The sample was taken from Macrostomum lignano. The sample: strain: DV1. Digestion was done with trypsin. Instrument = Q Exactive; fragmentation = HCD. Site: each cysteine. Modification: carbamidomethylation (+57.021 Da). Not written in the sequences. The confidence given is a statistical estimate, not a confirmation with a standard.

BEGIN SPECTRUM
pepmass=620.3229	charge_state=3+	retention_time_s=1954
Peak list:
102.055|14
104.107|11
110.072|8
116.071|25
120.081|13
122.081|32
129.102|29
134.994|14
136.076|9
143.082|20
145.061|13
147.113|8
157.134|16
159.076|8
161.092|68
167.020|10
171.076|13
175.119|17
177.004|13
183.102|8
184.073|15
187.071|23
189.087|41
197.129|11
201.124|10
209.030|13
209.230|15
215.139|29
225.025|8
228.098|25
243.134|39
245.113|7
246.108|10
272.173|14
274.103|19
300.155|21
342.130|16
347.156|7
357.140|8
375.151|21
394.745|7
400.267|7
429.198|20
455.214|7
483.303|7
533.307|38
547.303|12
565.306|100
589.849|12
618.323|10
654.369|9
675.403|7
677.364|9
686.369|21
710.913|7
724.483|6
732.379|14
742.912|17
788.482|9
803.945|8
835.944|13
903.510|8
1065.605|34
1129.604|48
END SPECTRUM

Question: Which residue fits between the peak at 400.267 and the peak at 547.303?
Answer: The gap amounts to 147.036; the matching residue is methionine (M) with oxidation at residue mass 147.035.

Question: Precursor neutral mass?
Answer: Mass (neutral) 1857.947 Da, computed as (m/z − 1.00728) × 3.

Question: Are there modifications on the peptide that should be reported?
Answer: Yes. What should be reported: oxidation on M13.

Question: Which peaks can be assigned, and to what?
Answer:
175.119 y1
272.173 y2
400.267 y3
547.303 y4
675.403 y5
788.482 y6
394.745 y6²⁺
903.510 y7
1129.604 y9
565.306 y9²⁺
686.369 y11²⁺
742.912 y12²⁺
835.944 y14²⁺
189.087 b2
246.108 b3
375.151 b4
483.303 y4-CH4SO
724.483 y6-CH4SO
1065.605 y9-CH4SO
533.307 y9-CH4SO²⁺
654.369 y11-CH4SO²⁺
677.364 y11-H2O²⁺
710.913 y12-CH4SO²⁺
803.945 y14-CH4SO²⁺
171.076 b2-H2O
228.098 b3-H2O
357.140 b4-H2O
161.092 a2
347.156 a4
145.061 int. SG
159.076 int. GE-CO
187.071 int. GE
215.139 int. EI-CO
243.134 int. EI
274.103 int. SGE
300.155 int. GEI
342.130 int. PED
429.198 int. GEIE
455.214 int. LPED
102.055 Imm-E

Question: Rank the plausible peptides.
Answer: TSGEIELPEDLKM[+15.9949]KPR (confidence 99%)

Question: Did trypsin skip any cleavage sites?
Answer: No cut occurred after K12, so the count is 1.